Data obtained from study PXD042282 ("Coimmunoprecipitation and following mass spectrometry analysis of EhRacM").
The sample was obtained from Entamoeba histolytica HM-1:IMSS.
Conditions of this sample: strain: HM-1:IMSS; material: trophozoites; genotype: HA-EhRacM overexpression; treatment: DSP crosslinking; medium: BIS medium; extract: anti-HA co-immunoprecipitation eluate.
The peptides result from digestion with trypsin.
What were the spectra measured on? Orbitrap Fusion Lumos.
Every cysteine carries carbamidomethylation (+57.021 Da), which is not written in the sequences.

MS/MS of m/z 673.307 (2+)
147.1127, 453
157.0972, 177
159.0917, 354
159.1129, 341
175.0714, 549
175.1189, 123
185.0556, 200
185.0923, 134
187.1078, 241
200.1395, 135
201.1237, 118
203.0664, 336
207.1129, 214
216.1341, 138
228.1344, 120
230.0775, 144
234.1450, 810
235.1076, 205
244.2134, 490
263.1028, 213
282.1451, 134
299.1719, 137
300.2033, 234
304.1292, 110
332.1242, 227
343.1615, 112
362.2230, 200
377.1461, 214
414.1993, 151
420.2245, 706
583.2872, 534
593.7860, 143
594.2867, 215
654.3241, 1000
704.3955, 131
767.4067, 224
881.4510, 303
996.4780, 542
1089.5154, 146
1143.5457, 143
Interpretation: DSFDNIAYWSK 99%
Modifications: none; Formula: C62H84N14O20; Backbone bonds with an ion: 9 of 10; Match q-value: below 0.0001; Protein: Rab family GTPase (EHI_127380, A0A8U0WQ04); Protein's organism: Entamoeba histolytica; Precursor neutral mass: 1344.599 Da; Order taken from the database: D1-S2
Annotated peaks:
147.1127, 453 y1
157.0972, 177 ?
159.0917, 354 immonium W
159.1129, 341 ?
175.0714, 549 a2
175.1189, 123 ?
185.0556, 200 b2-H2O
185.0923, 134 ?
187.1078, 241 ?
200.1395, 135 internal NI-CO
201.1237, 118 ?
203.0664, 336 b2
207.1129, 214 internal SF-CO
216.1341, 138 y2-H2O
228.1344, 120 internal NI
230.0775, 144 internal DN
234.1450, 810 y2
235.1076, 205 internal SF
244.2134, 490 ?
263.1028, 213 internal FD
282.1451, 134 ?
299.1719, 137 internal NIA
300.2033, 234 ?
304.1292, 110 ?
332.1242, 227 b3-H2O
343.1615, 112 internal DNI
362.2230, 200 ?
377.1461, 214 internal FDN
414.1993, 151 internal DNIA
420.2245, 706 y3
583.2872, 534 y4
593.7860, 143 ?
594.2867, 215 ?
654.3241, 1000 y5
704.3955, 131 ?
767.4067, 224 y6
881.4510, 303 y7
996.4780, 542 y8
1089.5154, 146 ?
1143.5457, 143 y9